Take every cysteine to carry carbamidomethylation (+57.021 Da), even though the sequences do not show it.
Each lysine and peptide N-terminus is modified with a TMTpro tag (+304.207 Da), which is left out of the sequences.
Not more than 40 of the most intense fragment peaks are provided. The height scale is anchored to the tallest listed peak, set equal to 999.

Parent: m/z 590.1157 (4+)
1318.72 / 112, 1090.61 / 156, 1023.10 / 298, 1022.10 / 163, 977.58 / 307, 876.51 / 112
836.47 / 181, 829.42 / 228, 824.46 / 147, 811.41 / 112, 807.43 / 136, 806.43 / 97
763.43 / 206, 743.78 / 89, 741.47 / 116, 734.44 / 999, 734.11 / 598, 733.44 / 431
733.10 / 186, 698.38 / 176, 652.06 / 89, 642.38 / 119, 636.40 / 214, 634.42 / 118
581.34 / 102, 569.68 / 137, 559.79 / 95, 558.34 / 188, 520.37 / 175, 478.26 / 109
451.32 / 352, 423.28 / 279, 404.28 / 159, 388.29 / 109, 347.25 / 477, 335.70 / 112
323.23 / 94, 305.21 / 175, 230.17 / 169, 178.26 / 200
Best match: VSGSQIVDIDKRK
Certainty: confident
Formula: C85[13C]21H184N22[15N]6O30; Precursor mass error: +3.3 ppm; Bonds covered: 6 of 12; Species: Mus musculus; Precursor neutral mass: 2356.434 Da; Order not fixed by the main ion series: S2-Q5, V7-D8, I9-D10, K11-R12
Interpreted peaks:
  451.32 y1
  520.37 y3++
  347.25 y3+++
  634.42 y5++
  423.28 y5+++
  741.47 y7++
  977.58 y12++
  652.06 y12+++
  404.28 b1
  763.43 b5
  876.51 b6
  1090.61 b8
  1318.72 b10
  305.21 whole tag

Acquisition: Species sampled: Mus musculus. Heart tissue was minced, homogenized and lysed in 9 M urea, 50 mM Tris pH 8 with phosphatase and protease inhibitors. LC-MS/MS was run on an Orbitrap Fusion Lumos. Conditions of this sample: material: heart. The sample was digested using trypsin. Fragment spectra were generated by HCD and measured on Orbitrap Fusion Lumos.